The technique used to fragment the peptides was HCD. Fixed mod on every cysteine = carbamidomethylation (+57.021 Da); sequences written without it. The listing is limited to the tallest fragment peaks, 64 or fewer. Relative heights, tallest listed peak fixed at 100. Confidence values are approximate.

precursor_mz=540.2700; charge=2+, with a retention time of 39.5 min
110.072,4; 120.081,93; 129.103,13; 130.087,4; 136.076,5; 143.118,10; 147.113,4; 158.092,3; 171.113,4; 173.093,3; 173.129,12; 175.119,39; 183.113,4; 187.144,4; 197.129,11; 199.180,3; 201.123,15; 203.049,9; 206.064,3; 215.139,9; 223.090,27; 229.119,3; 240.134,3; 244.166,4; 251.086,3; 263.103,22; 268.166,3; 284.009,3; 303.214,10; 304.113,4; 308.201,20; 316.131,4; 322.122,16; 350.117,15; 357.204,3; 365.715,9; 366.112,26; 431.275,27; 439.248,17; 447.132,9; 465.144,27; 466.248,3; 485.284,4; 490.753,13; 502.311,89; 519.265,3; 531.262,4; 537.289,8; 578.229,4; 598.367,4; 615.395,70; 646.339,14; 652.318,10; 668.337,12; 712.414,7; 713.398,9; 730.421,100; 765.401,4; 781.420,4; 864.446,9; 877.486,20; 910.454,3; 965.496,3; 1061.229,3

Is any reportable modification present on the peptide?
Yes, it is modified: acetylation on the N-terminus.

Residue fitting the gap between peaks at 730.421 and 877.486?
It works out to 147.065, which fits phenylalanine (F) (residue mass 147.068).

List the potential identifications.
[Acetyl]-CFDLAQKR (prob. 99%)

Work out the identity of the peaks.
ion	m/z
y6	730.421
Imm-F	120.081
y4	502.311
y5	615.395
y1	175.119
b3	465.144
y3	431.275
internal FD	263.103
y5++	308.201
y7	877.486
y7++	439.248
a2	322.122
internal DL-CO	201.123
b2	350.117
y2	303.214
y6-NH3	713.398
y6++	365.715
b1	203.049
b3-H2O	447.132
y6-H2O	712.414
y4-NH3	485.284
y5-NH3	598.367
prec-H2O++	531.262
b4	578.229
internal DL	229.119
y1-NH3	158.092
y6-NH3++	357.204

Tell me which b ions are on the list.
b1, b2, b3 and b4.

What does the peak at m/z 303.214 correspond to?
The peak at m/z 303.214 is assigned to y2, which represents the last 2 residues (KR), charge 1+.

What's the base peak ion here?
At m/z 730.421 the ion is y6, which denotes the last 6 residues (DLAQKR), charge 1+.

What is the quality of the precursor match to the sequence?
Calculated m/z: 540.2688; error: +2.3 ppm.